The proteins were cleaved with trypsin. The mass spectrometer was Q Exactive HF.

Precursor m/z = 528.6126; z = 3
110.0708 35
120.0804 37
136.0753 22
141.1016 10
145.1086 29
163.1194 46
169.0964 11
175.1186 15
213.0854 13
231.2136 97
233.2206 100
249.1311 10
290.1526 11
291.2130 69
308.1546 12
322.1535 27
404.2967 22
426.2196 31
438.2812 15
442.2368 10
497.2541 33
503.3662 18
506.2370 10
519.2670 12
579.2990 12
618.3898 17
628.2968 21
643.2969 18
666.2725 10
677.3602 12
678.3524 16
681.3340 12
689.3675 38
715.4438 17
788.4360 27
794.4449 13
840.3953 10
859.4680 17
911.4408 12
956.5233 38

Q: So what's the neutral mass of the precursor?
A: Result 1582.816 Da; calc: (m/z − 1.00728) × 3.

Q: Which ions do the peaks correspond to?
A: imm. H 110.0708, cleaved tag 145.1086, y1+ 175.1186, b4++ 249.1311, b3+ 426.2196, b4+ 497.2541, y4+ 519.2670, b5+ 628.2968, y6+ 689.3675, y7+ 788.4360, y8+ 859.4680, y9+ 956.5233

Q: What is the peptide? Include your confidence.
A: [+144.1021]-SGHAMPAVGLGTWR
Estimated probability: 0.99

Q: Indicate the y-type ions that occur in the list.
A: y1, y4, y6, y7, y8 and y9.

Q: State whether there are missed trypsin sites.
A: Zero missed sites.

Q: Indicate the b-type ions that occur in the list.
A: b3, b4 and b5.

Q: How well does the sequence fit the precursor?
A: Calc. m/z 528.6126, error 0.0 ppm.